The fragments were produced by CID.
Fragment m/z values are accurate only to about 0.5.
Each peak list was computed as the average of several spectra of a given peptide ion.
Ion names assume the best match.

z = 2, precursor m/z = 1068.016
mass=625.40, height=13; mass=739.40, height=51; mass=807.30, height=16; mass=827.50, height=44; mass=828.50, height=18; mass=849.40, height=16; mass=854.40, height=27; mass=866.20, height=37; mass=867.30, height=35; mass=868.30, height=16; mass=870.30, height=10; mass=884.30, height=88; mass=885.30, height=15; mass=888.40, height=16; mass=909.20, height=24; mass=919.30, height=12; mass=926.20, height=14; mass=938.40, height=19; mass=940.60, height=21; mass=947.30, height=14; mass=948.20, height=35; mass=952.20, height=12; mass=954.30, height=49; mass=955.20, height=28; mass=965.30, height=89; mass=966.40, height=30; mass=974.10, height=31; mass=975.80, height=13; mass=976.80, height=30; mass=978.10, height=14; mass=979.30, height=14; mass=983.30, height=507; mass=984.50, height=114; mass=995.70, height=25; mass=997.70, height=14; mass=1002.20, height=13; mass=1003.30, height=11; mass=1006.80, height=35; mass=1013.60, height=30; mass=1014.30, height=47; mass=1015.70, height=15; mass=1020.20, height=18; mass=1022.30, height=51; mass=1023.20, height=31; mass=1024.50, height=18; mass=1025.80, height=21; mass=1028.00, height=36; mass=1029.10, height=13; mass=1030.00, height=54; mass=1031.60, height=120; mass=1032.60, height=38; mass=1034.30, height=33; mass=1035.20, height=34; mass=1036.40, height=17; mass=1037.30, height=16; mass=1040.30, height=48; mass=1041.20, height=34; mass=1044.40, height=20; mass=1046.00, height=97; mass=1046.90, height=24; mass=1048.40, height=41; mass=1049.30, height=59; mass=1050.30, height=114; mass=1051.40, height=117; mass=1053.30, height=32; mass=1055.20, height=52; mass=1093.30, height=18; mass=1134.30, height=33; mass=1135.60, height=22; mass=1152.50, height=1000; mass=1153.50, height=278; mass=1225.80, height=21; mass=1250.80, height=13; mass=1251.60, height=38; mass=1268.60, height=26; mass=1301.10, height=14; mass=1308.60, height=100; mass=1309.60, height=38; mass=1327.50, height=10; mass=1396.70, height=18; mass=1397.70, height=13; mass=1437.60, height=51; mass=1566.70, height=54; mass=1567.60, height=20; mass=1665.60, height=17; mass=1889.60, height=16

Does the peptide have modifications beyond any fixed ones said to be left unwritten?
No reportable modification.

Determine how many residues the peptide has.
Residue count: 20.

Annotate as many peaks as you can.
739.40 y6 | 954.30 y8 +SQ | 1152.50 y10 +PT | 1251.60 y11 +V | 1308.60 y12 +G | 1437.60 y13 +E | 1566.70 y14 +E | 827.50 b8 | 884.30 b9 +G | 1268.60 b13 | 1135.60 y10-NH3 | 965.30 b10-H2O | 983.30 b10 or y18^2 | 828.50 b8 isotope | 885.30 b9 isotope | 955.20 y8 isotope | 966.40 b10-H2O isotope | 1153.50 y10 isotope | 1309.60 y12 isotope | 1567.60 y14 isotope

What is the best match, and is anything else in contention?
AVEGLVEEGVPTSQNYSEAR
Chance of being right: 99%

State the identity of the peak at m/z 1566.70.
m/z 1566.70: y14, the last 14 residues (EEGVPTSQNYSEAR), charge 1+.